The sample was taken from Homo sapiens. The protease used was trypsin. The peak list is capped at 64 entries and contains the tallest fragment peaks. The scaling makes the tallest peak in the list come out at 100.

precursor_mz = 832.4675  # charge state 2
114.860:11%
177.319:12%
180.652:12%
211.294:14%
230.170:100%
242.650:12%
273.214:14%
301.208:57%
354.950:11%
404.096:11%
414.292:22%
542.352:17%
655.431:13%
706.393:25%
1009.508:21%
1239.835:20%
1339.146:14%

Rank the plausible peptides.
- [TMT6plex]-AIQLTSDESNK[TMT6plex] - 0.99

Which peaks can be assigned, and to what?
230.170 [cleaved tag] | 273.214 [a1] | 301.208 [b1] | 414.292 [b2] | 542.352 [b3] | 655.431 [b4] | 706.393 [y4] | 1009.508 [y7]

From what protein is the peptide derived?
Mitogen-activated protein kinase kinase kinase 21 (MAP3K21, Q5TCX8), residues 556 to 566.

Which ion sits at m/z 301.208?
The signal at m/z 301.208 is annotated b1: the first residue (A), charge 1+.